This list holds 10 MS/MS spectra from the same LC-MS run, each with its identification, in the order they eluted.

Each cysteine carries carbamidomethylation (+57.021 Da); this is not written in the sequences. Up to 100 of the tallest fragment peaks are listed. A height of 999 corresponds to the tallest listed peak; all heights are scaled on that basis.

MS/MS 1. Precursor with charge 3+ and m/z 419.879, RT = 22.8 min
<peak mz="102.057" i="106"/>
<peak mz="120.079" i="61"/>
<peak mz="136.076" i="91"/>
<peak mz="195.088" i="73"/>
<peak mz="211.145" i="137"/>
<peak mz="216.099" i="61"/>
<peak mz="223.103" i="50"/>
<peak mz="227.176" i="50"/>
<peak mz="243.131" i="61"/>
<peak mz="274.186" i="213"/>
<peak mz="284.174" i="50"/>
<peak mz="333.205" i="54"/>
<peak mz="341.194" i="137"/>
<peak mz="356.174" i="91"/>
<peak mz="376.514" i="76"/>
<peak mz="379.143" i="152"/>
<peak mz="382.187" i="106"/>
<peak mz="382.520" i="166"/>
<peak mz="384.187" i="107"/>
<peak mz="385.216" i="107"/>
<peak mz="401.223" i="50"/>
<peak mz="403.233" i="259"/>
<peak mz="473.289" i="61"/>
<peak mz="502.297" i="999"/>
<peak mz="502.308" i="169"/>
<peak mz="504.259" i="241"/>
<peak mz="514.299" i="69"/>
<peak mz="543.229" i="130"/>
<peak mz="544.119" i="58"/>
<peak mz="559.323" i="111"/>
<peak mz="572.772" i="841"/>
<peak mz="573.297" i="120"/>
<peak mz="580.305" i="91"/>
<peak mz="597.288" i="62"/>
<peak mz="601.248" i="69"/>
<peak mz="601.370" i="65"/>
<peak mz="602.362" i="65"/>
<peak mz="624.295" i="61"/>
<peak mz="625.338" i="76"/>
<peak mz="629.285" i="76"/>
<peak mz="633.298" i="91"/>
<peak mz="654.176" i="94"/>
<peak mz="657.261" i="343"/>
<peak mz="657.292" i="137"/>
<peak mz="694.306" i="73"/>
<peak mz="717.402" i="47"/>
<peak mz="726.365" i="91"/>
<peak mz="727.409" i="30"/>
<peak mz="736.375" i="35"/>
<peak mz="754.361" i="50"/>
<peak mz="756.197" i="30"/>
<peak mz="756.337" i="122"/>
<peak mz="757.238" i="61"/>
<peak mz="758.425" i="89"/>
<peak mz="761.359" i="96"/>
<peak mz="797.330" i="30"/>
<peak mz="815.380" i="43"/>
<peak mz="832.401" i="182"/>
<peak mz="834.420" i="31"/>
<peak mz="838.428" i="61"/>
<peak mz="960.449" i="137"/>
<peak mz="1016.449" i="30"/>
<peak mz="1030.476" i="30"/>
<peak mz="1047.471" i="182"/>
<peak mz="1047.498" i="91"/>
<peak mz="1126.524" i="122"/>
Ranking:
* IPSQAQEYGHK (very strong, 99%)
Observed mass: 1256.615 Da | Order not shown by the fragments: H10-K11
Fragment ions:
572.772 y10^2
504.259 y4
832.401 y7
211.145 b2
341.194 y3
960.449 y8
1126.524 y10-18
384.187 internal PSQA
102.057 imm. E
382.187 y10^3
761.359 y6
136.076 imm. Y
633.298 y5
1047.498 y9
625.338 b6
754.361 b7
284.174 y2
815.380 y7-17
736.375 b7-18
1030.476 y9-17

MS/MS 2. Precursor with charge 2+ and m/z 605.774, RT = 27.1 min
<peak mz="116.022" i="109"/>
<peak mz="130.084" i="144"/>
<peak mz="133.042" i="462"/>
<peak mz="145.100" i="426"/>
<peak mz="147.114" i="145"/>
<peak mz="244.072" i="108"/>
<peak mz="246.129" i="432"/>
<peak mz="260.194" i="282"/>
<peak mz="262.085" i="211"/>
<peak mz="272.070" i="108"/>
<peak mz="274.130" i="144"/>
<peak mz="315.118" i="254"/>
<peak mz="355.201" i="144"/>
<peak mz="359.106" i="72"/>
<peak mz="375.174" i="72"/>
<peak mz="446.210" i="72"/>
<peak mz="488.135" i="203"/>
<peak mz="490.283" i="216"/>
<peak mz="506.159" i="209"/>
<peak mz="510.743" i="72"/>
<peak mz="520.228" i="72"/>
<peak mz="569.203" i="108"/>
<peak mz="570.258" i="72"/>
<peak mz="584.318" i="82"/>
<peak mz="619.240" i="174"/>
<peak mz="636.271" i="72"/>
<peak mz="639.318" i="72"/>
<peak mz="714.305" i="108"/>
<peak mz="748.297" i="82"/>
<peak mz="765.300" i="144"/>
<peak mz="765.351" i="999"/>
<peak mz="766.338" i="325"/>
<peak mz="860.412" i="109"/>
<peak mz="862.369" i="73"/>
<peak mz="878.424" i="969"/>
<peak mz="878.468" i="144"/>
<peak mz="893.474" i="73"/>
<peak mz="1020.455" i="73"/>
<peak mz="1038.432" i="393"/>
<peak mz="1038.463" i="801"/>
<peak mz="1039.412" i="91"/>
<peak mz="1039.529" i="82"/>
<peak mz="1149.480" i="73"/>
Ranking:
* ATCLCDTEIK (very strong, 99%)
Observed mass: 1209.533 Da | Order not shown by the fragments: C5-D6, T7-E8
Fragment ions:
765.351 y6
878.424 y7
1038.463 y8
133.042 imm. C(cam)
260.194 y2
315.118 b3-18
490.283 y4
262.085 internal TC
506.159 internal CDTE
147.114 y1
130.084 y1-17
860.412 y7-18
1020.455 y8-18
375.174 internal TCL
446.210 b4
570.258 y9^2

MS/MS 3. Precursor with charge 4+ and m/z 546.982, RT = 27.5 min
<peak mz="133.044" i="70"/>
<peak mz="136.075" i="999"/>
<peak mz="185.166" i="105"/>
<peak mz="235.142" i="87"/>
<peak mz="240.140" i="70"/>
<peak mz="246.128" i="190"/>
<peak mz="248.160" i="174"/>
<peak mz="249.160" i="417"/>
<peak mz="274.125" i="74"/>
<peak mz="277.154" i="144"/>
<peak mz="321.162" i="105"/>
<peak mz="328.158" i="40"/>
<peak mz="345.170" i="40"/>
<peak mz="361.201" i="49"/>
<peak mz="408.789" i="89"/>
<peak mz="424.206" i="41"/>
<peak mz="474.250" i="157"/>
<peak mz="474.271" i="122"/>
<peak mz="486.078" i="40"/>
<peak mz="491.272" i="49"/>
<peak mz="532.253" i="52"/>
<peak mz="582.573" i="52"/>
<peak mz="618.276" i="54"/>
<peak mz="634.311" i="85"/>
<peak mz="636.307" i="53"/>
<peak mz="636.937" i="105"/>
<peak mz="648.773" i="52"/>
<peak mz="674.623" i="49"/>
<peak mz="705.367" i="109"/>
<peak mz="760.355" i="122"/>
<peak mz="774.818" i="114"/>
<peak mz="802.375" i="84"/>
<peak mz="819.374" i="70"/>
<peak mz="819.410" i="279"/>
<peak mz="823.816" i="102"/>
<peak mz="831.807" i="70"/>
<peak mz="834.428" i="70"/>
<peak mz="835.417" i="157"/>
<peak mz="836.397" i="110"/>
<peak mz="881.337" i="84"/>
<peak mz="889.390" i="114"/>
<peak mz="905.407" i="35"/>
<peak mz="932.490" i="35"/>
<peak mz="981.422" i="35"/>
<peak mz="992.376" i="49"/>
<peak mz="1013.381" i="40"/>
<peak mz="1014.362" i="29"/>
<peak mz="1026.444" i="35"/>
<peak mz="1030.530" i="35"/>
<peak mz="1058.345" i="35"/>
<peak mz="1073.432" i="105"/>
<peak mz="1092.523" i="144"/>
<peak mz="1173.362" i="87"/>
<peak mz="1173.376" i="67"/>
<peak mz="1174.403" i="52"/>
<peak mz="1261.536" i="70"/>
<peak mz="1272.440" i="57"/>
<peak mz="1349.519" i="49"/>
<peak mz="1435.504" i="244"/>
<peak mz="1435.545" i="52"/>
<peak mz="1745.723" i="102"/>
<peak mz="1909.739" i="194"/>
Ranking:
* YLYVCHYCHEGNDPETK (very strong, 99%)
Observed mass: 2183.899 Da | Order not shown by the fragments: C5-H6, Y7-C8, G11-D13, P14-E15, T16-K17
Fragment ions:
136.075 imm. Y
249.160 a2
248.160 y2
474.250 y4
277.154 b2
760.355 y7
889.390 y8
636.937 y15^3
823.816 y13^2
1745.723 y14
133.044 imm. C(cam)
582.573 y14^3
648.773 b9^2
674.623 y16^3
1349.519 y11
981.422 b7-18
1026.444 y9

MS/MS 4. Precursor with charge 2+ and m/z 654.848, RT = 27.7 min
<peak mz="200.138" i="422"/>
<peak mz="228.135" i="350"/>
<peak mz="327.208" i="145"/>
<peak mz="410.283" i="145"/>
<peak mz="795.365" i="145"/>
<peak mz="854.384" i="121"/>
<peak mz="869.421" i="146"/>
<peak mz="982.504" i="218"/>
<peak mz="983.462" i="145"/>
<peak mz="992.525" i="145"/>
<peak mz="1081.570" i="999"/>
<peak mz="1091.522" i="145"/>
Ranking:
* QVVLPDHFPEK (strong, 90%)
Observed mass: 1307.681 Da | Order not shown by the fragments: Q1-V2, P5-K11
Fragment ions:
1081.570 y9
200.138 a2
228.135 b2
982.504 y8
869.421 y7
327.208 b3

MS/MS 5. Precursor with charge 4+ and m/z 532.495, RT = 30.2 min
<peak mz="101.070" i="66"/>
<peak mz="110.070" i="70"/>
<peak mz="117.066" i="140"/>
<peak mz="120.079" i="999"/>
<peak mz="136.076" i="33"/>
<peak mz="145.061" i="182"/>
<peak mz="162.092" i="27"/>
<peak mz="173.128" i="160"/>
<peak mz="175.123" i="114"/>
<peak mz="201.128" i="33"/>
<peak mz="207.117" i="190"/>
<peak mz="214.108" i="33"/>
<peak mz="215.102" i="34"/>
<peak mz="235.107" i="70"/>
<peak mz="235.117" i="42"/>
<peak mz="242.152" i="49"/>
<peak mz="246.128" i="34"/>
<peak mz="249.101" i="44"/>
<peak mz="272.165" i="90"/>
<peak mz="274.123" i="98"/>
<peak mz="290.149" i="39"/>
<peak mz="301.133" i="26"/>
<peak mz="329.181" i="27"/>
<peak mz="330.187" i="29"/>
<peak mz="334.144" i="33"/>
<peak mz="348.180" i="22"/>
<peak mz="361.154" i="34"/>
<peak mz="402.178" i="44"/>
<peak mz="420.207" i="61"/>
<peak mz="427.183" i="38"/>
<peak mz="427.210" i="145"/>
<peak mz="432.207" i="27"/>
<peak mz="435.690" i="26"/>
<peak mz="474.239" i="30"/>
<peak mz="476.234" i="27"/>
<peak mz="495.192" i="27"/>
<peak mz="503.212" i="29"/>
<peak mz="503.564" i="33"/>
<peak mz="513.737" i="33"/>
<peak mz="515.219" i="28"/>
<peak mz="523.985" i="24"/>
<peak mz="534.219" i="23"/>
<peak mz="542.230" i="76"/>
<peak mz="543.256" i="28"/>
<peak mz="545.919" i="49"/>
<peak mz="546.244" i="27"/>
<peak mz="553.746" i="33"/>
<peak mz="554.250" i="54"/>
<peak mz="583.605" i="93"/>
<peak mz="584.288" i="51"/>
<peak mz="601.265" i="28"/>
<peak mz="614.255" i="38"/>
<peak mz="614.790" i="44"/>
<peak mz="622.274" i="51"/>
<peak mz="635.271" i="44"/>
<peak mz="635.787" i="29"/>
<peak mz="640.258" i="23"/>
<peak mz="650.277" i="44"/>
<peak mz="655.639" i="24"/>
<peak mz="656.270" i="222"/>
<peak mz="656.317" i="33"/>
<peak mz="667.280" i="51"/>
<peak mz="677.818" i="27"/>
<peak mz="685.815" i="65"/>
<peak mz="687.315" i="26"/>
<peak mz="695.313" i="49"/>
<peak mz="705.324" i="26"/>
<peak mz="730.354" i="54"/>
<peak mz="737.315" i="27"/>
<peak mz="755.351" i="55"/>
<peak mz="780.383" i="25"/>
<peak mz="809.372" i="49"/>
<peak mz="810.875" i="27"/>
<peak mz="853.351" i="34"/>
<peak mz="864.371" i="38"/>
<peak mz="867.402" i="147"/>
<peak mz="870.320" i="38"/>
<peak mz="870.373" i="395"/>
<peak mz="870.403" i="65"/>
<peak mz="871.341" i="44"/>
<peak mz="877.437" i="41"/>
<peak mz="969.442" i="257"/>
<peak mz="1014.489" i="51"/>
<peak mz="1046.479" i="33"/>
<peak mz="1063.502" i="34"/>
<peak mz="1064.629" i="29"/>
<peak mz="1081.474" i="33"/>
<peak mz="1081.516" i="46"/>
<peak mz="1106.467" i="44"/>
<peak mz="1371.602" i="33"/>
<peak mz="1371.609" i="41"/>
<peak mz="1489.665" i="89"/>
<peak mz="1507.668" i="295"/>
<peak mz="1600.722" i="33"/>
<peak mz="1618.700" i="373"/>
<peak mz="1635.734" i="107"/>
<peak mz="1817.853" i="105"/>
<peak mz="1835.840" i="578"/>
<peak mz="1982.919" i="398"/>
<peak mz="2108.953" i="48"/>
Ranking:
* GSFSIQHTYHVDVNDHDR (very strong, 99%)
Observed mass: 2125.951 Da | Order not shown by the fragments: G1-S2, T8-Y9, D17-R18
Fragment ions:
120.079 imm. F
1835.840 y15
1982.919 y16
870.373 y7
1618.700 y13-17
1507.668 y12
969.442 y8
656.270 y5
145.061 b2
427.210 y3
117.066 a2
1635.734 y13
1817.853 y15-18
274.123 b3-18
583.605 y14^3
1489.665 y12-18
542.230 y4
110.070 imm. H
235.107 internal SF
101.070 imm. Q
685.815 y11^2
755.351 y6
242.152 internal IQ
809.372 y13-18^2
545.919 y13^3
402.178 internal HTY
290.149 y2
427.183 y7-17^2
853.351 y7-17
215.102 internal VD
361.154 b4-18
136.076 imm. Y
214.108 y3^2
553.746 y9^2
474.239 b5-18
329.181 internal SIQ
677.818 b12-18^2
301.133 internal YH
435.690 y7^2

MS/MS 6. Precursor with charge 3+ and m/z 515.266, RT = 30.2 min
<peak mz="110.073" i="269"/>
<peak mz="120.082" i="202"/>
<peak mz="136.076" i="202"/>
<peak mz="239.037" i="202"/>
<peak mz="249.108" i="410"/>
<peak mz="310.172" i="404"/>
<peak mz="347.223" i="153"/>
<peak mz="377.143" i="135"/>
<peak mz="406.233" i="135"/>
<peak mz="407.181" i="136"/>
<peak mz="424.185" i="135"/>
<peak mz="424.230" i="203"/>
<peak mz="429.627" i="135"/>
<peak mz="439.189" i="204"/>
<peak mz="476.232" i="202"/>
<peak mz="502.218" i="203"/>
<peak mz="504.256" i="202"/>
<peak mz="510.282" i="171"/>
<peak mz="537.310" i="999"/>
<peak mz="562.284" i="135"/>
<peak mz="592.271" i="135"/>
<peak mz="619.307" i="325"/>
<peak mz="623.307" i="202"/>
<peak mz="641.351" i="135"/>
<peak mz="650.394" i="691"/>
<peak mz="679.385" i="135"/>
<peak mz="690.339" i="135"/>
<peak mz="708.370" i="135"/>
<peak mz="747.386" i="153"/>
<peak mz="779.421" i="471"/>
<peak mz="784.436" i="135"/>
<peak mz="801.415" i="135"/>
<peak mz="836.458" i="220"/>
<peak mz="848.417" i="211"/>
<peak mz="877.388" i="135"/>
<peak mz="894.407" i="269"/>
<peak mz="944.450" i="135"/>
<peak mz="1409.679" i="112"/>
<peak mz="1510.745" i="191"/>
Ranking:
* QHLDGSQQLLNYK (strong, 90%)
Observed mass: 1542.776 Da | Order not shown by the fragments: H2-Q8, Y12-K13
Fragment ions:
537.310 y4
650.394 y5
310.172 y2
110.073 imm. H
894.407 b8
439.189 b8-17^2
424.230 y3
136.076 imm. Y
476.232 b4-18
504.256 b9^2
690.339 b12-18^2
708.370 y12^2
877.388 b8-17

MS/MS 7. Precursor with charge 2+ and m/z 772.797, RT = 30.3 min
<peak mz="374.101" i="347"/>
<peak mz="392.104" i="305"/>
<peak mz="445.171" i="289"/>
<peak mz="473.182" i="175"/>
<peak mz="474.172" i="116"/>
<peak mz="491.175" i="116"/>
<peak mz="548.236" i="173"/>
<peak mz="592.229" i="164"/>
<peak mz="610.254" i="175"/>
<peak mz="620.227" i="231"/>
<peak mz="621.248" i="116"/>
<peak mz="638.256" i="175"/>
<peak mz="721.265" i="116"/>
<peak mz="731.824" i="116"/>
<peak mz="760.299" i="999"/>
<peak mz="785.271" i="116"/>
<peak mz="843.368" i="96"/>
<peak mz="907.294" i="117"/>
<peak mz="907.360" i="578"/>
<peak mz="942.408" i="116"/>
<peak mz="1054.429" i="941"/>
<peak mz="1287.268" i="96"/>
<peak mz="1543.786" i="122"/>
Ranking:
* EDM(+15.99)VFM(+15.99)PDEDER (strong, 90%)
Observed mass: 1543.579 Da | Order not shown by the fragments: E1-V4, P7-D8, E9-R12
Fragment ions:
760.299 y6
1054.429 y8
907.360 y7
374.101 b3-18
445.171 y7-18^2
620.227 b5-18
473.182 b4-18
638.256 b5
548.236 y4
491.175 b4
785.271 b6

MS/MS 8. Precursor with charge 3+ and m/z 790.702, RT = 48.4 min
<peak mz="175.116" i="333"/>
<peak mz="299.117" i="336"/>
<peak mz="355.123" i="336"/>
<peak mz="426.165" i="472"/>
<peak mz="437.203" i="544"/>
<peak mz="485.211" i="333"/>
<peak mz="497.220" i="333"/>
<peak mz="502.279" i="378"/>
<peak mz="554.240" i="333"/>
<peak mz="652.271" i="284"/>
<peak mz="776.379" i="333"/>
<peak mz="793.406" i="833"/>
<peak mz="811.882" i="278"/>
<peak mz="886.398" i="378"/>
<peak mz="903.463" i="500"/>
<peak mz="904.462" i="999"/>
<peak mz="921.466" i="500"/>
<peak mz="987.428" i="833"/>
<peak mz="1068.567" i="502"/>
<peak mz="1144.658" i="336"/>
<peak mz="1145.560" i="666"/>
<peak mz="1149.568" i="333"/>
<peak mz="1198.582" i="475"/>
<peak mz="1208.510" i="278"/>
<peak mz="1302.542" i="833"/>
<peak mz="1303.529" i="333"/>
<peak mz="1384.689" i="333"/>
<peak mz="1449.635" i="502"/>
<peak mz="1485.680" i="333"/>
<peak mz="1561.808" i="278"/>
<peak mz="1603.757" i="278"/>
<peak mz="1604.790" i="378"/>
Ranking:
* (-17.03)-QENAVSHHTWEFQTSSPVFR (strong, 90%)
Observed mass: 2369.084 Da | Order not shown by the fragments: Q1-N3, V5-T9, W10-E11, T14-F19
Fragment ions:
904.462 y8-17
793.406 y7
987.428 b9
1302.542 b11
1068.567 y9
1449.635 b12
903.463 y8-18
921.466 y8
426.165 b4
355.123 b3
175.116 y1
485.211 b9-18^2
776.379 y7-17
1603.757 y13-18

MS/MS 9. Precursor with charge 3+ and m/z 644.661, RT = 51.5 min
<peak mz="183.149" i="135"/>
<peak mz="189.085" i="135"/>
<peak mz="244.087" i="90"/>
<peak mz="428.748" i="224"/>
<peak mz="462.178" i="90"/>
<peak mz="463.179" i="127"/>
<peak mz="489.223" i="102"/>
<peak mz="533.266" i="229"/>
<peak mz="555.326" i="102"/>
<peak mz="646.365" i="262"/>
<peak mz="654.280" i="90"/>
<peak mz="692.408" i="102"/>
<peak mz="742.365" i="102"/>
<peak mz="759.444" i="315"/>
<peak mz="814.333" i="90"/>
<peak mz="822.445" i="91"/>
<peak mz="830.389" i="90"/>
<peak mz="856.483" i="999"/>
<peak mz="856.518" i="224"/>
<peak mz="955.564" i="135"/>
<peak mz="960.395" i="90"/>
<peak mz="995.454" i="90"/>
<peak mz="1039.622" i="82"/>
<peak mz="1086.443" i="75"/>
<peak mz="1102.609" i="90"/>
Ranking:
* TSDVLNEAM(+15.99)VPLIETQR (strong, 90%)
Observed mass: 1930.961 Da | Order not shown by the fragments: T1-S2, D3-A8, E14-R17
Fragment ions:
856.483 y7
759.444 y6
533.266 y4
428.748 y7^2
189.085 b2
955.564 y8
830.389 b8
960.395 b9-17
1102.609 y9

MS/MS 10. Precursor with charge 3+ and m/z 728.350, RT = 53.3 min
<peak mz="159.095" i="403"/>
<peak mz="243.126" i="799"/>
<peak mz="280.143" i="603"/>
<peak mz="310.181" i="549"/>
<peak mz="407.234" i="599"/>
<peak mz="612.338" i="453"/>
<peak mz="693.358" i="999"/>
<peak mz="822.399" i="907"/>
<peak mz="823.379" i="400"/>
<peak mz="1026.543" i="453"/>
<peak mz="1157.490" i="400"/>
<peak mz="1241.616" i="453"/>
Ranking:
* GQGVLIGNWTGDYEGGTAPYK (strong, 90%)
Observed mass: 2182.028 Da | Order not shown by the fragments: G1-T10, G11-Y13, G15-A18, Y20-K21
Fragment ions:
693.358 y7
822.399 y8
407.234 y3
310.181 y2
1026.543 b10
1157.490 y11

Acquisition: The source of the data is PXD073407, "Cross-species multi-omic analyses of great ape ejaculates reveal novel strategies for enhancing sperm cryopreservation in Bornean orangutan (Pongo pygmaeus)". Species listed for the study: Pan troglodytes and Pongo pygmaeus. Recorded for this sample: material: seminal plasma. Proteins were digested with trypsin. Which instrument? Orbitrap Fusion.